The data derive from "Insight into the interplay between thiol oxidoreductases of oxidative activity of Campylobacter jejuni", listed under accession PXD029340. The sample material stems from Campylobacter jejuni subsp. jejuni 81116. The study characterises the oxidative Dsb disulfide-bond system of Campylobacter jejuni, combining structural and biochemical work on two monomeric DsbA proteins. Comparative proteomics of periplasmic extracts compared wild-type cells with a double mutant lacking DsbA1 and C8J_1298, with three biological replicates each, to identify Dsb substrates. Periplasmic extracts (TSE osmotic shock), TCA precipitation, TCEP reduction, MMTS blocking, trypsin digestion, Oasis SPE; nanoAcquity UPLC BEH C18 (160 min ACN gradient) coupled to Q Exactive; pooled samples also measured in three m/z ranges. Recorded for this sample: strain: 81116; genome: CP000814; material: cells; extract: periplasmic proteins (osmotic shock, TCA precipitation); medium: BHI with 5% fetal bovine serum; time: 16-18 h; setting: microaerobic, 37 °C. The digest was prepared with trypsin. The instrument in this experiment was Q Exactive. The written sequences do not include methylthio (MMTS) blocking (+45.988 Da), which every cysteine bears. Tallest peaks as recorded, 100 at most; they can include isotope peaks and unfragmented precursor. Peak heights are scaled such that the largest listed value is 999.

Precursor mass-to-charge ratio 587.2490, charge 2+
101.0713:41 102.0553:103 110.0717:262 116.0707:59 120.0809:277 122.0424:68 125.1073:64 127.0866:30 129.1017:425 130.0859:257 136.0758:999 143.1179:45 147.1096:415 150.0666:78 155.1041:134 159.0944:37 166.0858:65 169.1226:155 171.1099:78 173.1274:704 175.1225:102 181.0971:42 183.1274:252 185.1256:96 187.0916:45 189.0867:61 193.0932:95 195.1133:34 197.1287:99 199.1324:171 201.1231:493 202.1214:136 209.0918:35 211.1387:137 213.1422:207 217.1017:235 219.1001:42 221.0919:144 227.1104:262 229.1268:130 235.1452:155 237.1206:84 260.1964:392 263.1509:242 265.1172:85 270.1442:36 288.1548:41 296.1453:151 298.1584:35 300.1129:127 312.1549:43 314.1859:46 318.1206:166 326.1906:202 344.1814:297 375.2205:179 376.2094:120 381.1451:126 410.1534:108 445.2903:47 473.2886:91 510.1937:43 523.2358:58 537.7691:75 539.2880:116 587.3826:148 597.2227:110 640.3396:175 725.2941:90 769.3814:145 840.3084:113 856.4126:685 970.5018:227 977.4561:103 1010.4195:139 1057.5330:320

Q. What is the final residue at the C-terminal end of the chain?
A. Lysine, symbol K.

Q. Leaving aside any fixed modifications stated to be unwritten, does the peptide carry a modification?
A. Nope.

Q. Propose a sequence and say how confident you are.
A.
  YGLDSDLNCK | 99%

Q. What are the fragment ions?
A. 129.10 -> y1-18, 130.09 -> y1-17, 136.08 -> immonium Y, 147.11 -> y1, 193.09 -> a2, 221.09 -> b2, 410.15 -> y3, 523.24 -> y4, 725.29 -> y6, 840.31 -> y7, 1010.42 -> y9

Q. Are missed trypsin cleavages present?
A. No.

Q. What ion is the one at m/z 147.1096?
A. m/z 147.1096, ion y1, the last residue (K), charge 1+.

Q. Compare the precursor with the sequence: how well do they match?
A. Error -0.6 ppm vs. calculated m/z 587.2494.